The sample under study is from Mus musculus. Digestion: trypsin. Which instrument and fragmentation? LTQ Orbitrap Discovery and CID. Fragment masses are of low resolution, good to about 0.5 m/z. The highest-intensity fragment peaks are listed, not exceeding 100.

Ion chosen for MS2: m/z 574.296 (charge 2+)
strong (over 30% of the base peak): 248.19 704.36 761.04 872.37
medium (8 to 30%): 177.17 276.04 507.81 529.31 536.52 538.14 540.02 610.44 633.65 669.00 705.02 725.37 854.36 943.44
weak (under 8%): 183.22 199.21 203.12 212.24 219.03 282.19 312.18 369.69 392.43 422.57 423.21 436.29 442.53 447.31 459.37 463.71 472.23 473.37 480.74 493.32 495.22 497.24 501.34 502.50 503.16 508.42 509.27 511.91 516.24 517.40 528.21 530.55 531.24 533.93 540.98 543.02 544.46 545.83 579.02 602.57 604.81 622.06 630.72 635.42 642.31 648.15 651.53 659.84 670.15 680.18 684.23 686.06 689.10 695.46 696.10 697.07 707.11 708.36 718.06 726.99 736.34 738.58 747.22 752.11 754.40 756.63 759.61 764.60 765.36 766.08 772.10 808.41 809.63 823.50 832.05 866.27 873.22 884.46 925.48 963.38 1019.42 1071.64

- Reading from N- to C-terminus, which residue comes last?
  Lysine, K.

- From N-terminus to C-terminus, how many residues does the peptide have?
  Peptide length = 9 residues.

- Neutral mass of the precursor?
  That works out to 1146.577 Da: (m/z − 1.00728) × 2.

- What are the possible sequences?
  [Carbamidomethyl]-FAFDYATKK
Assignment confidence: fairly confident, 85%

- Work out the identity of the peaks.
  177.17 -> a1; 248.19 -> a2; 276.04 -> b2; 447.31 -> y4; 538.14 -> b4; 610.44 -> y5; 725.37 -> y6; 854.36 -> y7-H2O; 872.37 -> y7; 943.44 -> y8

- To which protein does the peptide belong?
  Isocitrate dehydrogenase [NAD] subunit, mitochondrial (Idh3b, Q91VA7), residues 199 to 207.

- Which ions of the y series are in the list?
  y4, y5, y6, y7 and y8.